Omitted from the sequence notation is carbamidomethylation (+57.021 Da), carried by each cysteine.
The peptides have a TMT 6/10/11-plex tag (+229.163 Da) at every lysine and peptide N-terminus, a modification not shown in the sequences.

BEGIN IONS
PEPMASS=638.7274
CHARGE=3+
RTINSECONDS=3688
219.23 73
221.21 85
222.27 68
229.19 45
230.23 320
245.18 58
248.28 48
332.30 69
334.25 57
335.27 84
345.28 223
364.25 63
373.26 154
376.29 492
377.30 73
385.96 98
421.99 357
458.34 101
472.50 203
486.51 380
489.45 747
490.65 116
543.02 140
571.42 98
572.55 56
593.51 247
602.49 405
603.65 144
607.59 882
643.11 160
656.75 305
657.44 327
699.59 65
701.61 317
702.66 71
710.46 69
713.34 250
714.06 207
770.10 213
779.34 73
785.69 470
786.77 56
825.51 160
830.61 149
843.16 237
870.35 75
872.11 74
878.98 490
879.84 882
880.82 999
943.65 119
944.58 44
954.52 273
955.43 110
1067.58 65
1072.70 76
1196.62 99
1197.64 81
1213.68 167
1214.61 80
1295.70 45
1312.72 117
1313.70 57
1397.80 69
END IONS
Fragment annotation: y1 = 376.29; y2 = 489.45; y2^2+ = 245.18; y3 = 602.49; y4 = 701.61; y5 = 830.61; y6 = 943.65; y6^2+ = 472.50; y7 = 1072.70; y11^2+ = 785.69; b1 = 345.28; b2 = 458.34; b3 = 571.42; b4^2+ = 364.25; b5^2+ = 421.99; b6^2+ = 486.51; b7^2+ = 543.02; b8 = 1213.68; b8^2+ = 607.59; b9 = 1312.72; b9^2+ = 656.75; b10^2+ = 713.34; b11^2+ = 770.10; b4-17 = 710.46; b5-17 = 825.51; b6-17 = 954.52; b7-17 = 1067.58; b9-17 = 1295.70; a4 = 699.59; y1 M+1 = 377.30; y3 M+1 = 603.65; y4 M+1 = 702.66; y6 M+1 = 944.58; b6-17 M+1 = 955.43; b8 M+1 = 1214.61; b9 M+1 = 1313.70
Candidate: DILRDELEVILK - almost certain
Mods: only the fixed ones; Formula: C81[13C]8H154N18[15N]2O25; Calculated mass: 1913.1603 Da; Precursor mass error: +0.0 ppm; Bonds covered: 11 of 11; Termini: one end was not made by the enzyme; Stretches of unproven order: none

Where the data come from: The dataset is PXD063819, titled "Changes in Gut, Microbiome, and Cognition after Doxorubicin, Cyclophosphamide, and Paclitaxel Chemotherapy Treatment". Derived from Mus musculus. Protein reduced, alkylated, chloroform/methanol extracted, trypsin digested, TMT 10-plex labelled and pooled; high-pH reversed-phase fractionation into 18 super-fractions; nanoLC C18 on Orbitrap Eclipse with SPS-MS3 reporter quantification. Enzymatic digestion was performed using trypsin. Analysis was carried out on Orbitrap Eclipse. Fragment tolerance: 0.5 m/z.